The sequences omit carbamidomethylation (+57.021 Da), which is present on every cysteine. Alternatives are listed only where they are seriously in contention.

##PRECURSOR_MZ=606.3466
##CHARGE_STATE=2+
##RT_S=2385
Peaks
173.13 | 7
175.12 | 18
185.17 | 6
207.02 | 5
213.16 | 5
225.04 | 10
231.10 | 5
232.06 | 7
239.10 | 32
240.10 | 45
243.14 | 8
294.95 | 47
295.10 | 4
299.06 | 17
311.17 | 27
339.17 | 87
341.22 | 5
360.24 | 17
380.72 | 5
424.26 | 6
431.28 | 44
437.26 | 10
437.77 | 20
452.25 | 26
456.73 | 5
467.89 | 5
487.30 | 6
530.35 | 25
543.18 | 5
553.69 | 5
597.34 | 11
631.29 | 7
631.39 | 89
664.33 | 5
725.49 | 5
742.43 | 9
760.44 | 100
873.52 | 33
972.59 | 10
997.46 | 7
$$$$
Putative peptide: (pyro)-QQVLETVAGKR (99%)
Modifications: cyclisation to pyroglutamate on the N-terminus | Precursor mass error: +9.6 ppm | Explained intensity: 73% | Bonds covered: 8 of 10 | Protein match: Vascular endothelial growth factor receptor 1 (FLT1, P17948) | Location: 341-351 | Observed mass: 1210.679 Da
Peak annotations:
m/z 175.12: y1
m/z 231.10: int ET
m/z 240.10: b2
m/z 243.14: int LE
m/z 311.17: a3
m/z 339.17: b3
m/z 341.22: int QVL
m/z 360.24: y3
m/z 380.72: y7^2
m/z 431.28: y4
m/z 437.26: y8^2
m/z 452.25: b4
m/z 530.35: y5
m/z 597.34: p-H2O^2
m/z 631.39: y6
m/z 664.33: b6-H2O
m/z 742.43: y7-H2O
m/z 760.44: y7
m/z 873.52: y8
m/z 972.59: y9

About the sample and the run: Species sampled: Homo sapiens. Cleavage enzyme: trypsin. MS2 fragmentation method: HCD.